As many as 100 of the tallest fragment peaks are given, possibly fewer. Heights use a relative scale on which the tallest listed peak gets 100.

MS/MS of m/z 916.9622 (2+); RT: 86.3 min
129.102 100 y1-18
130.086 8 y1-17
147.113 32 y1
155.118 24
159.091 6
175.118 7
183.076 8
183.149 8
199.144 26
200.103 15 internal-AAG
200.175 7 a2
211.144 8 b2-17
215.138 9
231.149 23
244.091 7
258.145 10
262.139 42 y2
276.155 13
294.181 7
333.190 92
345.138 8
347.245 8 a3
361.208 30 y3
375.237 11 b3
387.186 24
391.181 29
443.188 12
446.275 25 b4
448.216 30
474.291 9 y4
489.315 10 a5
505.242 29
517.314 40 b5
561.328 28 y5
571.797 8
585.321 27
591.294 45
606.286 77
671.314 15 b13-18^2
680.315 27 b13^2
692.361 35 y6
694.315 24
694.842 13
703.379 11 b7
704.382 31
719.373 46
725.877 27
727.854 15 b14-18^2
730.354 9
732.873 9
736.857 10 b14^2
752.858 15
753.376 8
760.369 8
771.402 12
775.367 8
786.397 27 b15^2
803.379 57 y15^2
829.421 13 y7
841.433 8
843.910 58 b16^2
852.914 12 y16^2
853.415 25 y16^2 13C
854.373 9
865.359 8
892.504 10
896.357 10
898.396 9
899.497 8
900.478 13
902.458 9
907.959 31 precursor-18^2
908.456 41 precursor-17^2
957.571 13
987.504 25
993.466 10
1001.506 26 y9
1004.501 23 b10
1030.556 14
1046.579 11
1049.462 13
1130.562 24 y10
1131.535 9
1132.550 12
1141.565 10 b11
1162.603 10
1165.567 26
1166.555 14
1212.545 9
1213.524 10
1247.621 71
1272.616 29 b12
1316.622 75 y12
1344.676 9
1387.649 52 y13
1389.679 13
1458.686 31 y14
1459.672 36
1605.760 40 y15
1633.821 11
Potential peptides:
#1 KVFAAGEETAHMSLVDK [firm, 99%]
Mods: none; Molecular formula: C80H129N21O26S; Theoretical neutral mass: 1831.9138 Da; Precursor error: -2.2 ppm; Intensity explained: 48%; Bonds covered: 14 of 16; Organism: Homo sapiens; Measured neutral mass: 1831.910 Da; Stretches of unproven order: G6-E7, T9-A10

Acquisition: The specimen is from Homo sapiens. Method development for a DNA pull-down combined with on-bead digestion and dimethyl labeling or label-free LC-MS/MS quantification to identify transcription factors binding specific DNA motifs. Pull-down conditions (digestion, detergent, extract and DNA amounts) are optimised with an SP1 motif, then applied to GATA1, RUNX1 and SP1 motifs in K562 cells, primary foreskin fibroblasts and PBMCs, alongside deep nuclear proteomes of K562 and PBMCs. Proteolysis was carried out with trypsin. The experiment used HCD for fragmentation.